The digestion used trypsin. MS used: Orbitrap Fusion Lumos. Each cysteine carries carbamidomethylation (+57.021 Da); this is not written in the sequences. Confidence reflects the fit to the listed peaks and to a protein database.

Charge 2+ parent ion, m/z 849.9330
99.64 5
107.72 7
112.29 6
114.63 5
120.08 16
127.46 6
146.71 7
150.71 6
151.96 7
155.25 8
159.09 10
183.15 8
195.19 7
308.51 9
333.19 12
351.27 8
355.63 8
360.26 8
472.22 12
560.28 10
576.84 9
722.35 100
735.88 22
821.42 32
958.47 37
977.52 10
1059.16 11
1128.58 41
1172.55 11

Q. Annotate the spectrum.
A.
333.19 → y3 +TGR
722.35 → y6 +PYE
821.42 → y7 +V
958.47 → y8 +H
1128.58 → y10 +GL
735.88 → y13^2 +WGV
472.22 → b4
977.52 → b9
159.09 → imm. W

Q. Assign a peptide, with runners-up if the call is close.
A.
1. LDWGVGLHVPYETGR	0.99

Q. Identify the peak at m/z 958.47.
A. m/z 958.47 represents y8, namely the last 8 residues (HVPYETGR), charge 1+.

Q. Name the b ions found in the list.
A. b4 and b9.

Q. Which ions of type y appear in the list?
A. y3, y6, y7, y8, y10 and y13.